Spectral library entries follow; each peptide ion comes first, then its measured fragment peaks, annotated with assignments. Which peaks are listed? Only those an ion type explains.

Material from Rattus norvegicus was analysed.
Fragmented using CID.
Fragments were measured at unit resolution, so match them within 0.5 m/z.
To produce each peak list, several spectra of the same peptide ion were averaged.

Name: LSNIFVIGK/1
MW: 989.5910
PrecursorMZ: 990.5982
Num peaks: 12
416.30 21 y4
563.40 26 y5
575.30 17 b5
646.40 16 a6
656.20 56 b6-H2O
674.30 100 b6
675.40 19 b6+i
769.40 31 b7-H2O
787.40 72 b7
790.30 13 y7
826.40 12 b8-H2O
972.50 48 prec-H2O
Chance of being right: 99%

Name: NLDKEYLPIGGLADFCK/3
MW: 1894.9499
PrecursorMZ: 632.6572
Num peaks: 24
438.80 8 b7^2
487.50 46 b8^2
511.10 100 y10^2
543.80 17 b9^2
572.50 30 b10^2
583.30 15 y5
584.30 6 y5+i
657.50 10 b12^2
693.00 11 b13^2
696.30 7 y6
753.40 35 y7
754.30 9 y7+i
763.30 11 b6
764.40 4 b6+i
810.40 81 y8
811.40 23 y8+i
834.90 20 y15^2
875.70 8 b16^2
876.40 91 b7
877.30 41 b7+i
923.40 8 y9
924.40 5 y9+i
1020.40 21 y10
1021.30 8 y10+i
Chance of being right: 99%

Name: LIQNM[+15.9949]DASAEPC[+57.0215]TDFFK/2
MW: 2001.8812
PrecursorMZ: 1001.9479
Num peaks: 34
731.30 3 b6
785.30 5 b7-NH3
802.30 3 b7
871.40 3 b8-H2O
872.30 4 b8-NH3
879.80 8 y15-H2O^2
888.80 14 y15^2
896.40 4 y7-H2O
914.40 100 y7
915.40 30 y7+i
942.40 4 b9-H2O
943.40 6 b9-NH3
944.40 3 b9-NH3+i
960.40 10 b9
961.40 7 b9+i
1025.40 8 y8-H2O
1043.40 20 y8
1044.50 8 y8+i
1071.30 10 b10-H2O
1072.30 13 b10-NH3
1073.50 5 b10-NH3+i
1089.40 27 b10
1090.50 9 b10+i
1114.40 13 y9
1115.50 5 y9+i
1201.40 19 y10
1202.50 8 y10+i
1272.50 8 y11
1273.50 4 y11+i
1387.40 6 y12
1388.50 3 y12+i
1648.60 5 y14
1649.60 4 y14+i
1856.70 3 b16
Chance of being right: 99%

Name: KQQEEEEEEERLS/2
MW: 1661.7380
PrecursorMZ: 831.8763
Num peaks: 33
375.30 20 y3
497.30 8 b4-NH3
504.30 46 y4
633.40 36 y5
723.10 56 b11^2
759.00 100 y12-H2O^2
762.30 42 y6
763.40 9 y6+i
768.10 15 y12^2
779.60 95 b12^2
823.10 46 prec-H2O^2
873.40 13 y7-H2O or a7
891.40 36 y7
892.50 10 y7+i
901.40 12 b7
1002.40 13 y8-H2O or a8
1020.40 37 y8
1021.50 13 y8+i
1030.40 15 b8
1149.50 38 y9
1150.50 15 y9+i
1159.40 27 b9
1160.50 12 b9+i
1260.50 12 y10-H2O or a10
1278.50 30 y10
1279.50 13 y10+i
1288.50 14 b10
1389.50 42 y11-NH3
1390.50 17 y11-NH3+i
1406.50 29 y11
1407.50 15 y11+i
1516.60 10 y12-H2O
1534.60 12 y12
Chance of being right: 99%